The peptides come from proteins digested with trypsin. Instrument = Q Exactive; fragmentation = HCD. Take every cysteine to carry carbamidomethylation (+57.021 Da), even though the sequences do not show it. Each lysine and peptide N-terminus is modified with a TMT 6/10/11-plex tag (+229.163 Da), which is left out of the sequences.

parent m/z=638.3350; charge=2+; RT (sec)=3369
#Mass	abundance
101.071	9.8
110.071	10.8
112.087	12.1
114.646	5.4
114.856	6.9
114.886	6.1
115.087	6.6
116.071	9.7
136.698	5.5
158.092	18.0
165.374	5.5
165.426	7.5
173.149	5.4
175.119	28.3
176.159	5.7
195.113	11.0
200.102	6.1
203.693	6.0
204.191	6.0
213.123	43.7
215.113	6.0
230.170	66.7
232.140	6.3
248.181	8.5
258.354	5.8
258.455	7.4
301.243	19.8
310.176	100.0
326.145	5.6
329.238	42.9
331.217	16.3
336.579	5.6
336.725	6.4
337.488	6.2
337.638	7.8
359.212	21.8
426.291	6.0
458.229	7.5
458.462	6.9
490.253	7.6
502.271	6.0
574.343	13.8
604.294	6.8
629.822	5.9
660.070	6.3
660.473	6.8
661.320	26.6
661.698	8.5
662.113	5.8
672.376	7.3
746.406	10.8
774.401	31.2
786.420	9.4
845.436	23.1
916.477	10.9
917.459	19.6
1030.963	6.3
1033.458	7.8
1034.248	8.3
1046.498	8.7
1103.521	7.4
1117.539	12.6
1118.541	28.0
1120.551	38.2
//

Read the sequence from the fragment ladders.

Precursor (2+) at m/z 638.3350: neutral mass 1274.655 Da.

The y series is read from the C-terminus and starts from water plus a proton (19.018):
y1 175.119: +156.101 = R
y2 232.140: +57.021 = G
y? 502.271: +270.131 = a gap consistent with N + R
y? 672.376: +170.105 = a gap consistent with A + V, or G + L/I
y? 786.420: +114.044 = N
y? 917.459: +131.039 = M
MH+ - last y ion: 358.20 = E with the terminal +229.16

b ions: N-terminus first, starting mass one proton (1.007):
b1 359.212: +358.205 = E with the terminal +229.16
b2 490.253: +131.041 = M
b3 604.294: +114.041 = N
b4 661.320: +57.026 = G
b5 774.401: +113.081 = L/I
b6 845.436: +71.035 = A
b7 916.477: +71.041 = A
What remains between the final b ion and the whole peptide (MH+, less water)? 341.18 = a stretch that the mass alone does not identify

Across the two ladders, b 916.477 to the complement of y 232.140: 128.05 = Q

The matching sequence is EMNGLAAQGR, which has a calculated mass of 1274.660 Da. Caveat: nothing in these steps tells L from I.

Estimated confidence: 0.99
Explained peaks:
101.071,imm(Q)
112.087,imm(R-NH3)
158.092,y1-NH3
175.119,y1
215.113,y2-NH3
230.170,cleaved tag
232.140,y2
331.217,a1
359.212,b1
490.253,b2
502.271,y5
604.294,b3
629.822,precursor-NH3^2
661.320,b4
672.376,y7
746.406,a5
774.401,b5
786.420,y8
845.436,b6
916.477,b7
917.459,y9